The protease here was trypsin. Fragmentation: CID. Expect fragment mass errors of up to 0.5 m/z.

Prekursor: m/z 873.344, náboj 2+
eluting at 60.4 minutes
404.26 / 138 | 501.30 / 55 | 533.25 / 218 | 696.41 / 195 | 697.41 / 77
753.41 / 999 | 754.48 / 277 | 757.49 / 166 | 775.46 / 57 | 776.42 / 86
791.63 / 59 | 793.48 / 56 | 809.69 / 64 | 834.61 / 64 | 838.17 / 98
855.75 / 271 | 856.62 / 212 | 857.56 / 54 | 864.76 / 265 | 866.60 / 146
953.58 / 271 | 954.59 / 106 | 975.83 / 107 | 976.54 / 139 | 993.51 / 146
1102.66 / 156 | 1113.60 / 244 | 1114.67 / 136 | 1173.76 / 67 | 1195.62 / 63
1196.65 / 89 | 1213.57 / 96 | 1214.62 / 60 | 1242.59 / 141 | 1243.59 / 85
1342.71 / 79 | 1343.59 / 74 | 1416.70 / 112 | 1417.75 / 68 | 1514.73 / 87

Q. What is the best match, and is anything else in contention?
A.
#1 AGNSC[+71.0371]EC[+57.0215]SLGYEGDGR (0.90)

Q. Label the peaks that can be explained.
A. y4 = 404.26, y5 = 533.25, y6 = 696.41, y7 = 753.41, y8 = 866.60, y9 = 953.58, y10 = 1113.60, y11 = 1242.59, y12 = 1416.70, y14++ = 809.69, y15++ = 838.17, b7 = 793.48, b9 = 993.51, b11 = 1213.57, b12 = 1342.71, b14 = 1514.73, b7-H2O = 775.46, b7-NH3 = 776.42, b9-NH3 = 976.54, b11-H2O = 1195.62, b11-NH3 = 1196.65, parent-H2O++ = 864.76, y6 isotope = 697.41, y7 isotope = 754.48, y9 isotope = 954.59, y10 isotope = 1114.67, b11 isotope = 1214.62, y11 isotope = 1243.59, b12 isotope = 1343.59, y12 isotope = 1417.75

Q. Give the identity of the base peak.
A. The peak at m/z 753.41 is y7: the last 7 residues (GYEGDGR), charge 1+.

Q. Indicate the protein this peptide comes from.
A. Stabilin-1 (STAB1, Q9NY15), residues 2072 to 2087.

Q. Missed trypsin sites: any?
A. No.